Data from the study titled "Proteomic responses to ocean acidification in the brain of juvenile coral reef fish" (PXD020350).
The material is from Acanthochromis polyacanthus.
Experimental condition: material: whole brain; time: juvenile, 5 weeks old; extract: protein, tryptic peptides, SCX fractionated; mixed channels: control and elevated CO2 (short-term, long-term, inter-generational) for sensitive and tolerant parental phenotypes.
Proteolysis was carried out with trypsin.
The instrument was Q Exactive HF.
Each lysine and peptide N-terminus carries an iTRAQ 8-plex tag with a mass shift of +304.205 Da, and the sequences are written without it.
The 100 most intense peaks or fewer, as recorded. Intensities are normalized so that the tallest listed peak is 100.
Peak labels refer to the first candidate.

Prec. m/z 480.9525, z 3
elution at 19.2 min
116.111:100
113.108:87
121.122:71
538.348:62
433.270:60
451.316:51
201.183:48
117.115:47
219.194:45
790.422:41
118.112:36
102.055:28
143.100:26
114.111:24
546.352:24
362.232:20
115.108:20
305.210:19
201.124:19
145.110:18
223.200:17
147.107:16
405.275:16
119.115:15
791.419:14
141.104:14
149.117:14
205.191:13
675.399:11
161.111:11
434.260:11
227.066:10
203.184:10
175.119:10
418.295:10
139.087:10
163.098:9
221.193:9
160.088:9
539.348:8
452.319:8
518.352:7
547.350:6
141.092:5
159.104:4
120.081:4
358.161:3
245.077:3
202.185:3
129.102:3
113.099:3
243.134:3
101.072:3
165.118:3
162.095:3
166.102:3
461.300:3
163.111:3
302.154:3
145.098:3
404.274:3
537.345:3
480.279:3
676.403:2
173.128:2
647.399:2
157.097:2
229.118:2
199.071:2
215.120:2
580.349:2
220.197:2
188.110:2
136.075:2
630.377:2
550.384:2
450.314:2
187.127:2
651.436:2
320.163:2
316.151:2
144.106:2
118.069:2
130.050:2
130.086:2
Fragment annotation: 451.316 (y1), 538.348 (y2), 651.436 (y3), 362.232 (b1), 433.270 (b2), 546.352 (b3), 675.399 (b4), 790.422 (b5), 405.275 (a2), 647.399 (a4), 316.151 (DIS internal), 358.161 (LED internal), 102.055 (imm E), 305.210 (tag ion), 113.108 (tag reporter), 114.111 (tag reporter), 115.108 (tag reporter), 116.111 (tag reporter), 117.115 (tag reporter), 118.112 (tag reporter), 119.115 (tag reporter), 121.122 (tag reporter), 452.319 (y1 isotope), 539.348 (y2 isotope), 676.403 (b4 isotope), 791.419 (b5 isotope)
Rank 1: GALEDISK
Probability: 0.99
Bonds covered: 7 of 7; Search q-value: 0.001; Taxon: Acanthochromis polyacanthus; Neutral mass: 1439.836 Da